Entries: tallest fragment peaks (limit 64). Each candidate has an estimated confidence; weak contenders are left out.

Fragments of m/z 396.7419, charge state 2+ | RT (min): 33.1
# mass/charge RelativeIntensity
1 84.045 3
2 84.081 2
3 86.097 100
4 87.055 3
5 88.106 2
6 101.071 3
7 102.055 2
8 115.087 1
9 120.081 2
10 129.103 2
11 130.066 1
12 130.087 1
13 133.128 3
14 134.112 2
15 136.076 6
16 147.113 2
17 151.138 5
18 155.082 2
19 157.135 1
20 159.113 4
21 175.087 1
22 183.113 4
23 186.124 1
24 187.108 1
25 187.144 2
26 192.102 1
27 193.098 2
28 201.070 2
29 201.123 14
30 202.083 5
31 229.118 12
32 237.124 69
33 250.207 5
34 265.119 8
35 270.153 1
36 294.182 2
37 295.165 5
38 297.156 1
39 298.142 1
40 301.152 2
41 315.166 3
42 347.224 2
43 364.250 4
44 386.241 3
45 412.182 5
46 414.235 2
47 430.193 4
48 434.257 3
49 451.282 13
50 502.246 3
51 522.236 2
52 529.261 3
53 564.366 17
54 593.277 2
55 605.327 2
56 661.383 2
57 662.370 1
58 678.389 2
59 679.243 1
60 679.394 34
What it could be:
  IDISNVK[Label:2H(4)] [50%]
  LDISNVK[Label:2H(4)] [50%]
Leucine and isoleucine cannot be told apart here.
Neutral mass: 791.469 Da
Peak assignments, assuming the first:
86.097  imm L/I
87.055  imm N
133.128  y1-H2O+
134.112  y1-NH3+
151.138  y1+
201.123  a2+
202.083  int SN
229.118  b2+
250.207  y2+
297.156  int ISN-H2O
301.152  int SNV
315.166  int ISN
347.224  y3-NH3+
364.250  y3+
414.235  int ISNV
430.193  int DISN
434.257  y4-NH3+
451.282  y4+
564.366  y5+
661.383  y6-H2O+
662.370  y6-NH3+
679.394  y6+

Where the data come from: Sample from Homo sapiens. Recorded for this sample: strain: HAP1; material: cells; dose: 5 µM; time: 4 hours; extract: diGly (ubiquitin remnant) peptide enrichment. The proteins had been digested by trypsin. Mass spectrometer Q Exactive Plus, fragmentation HCD.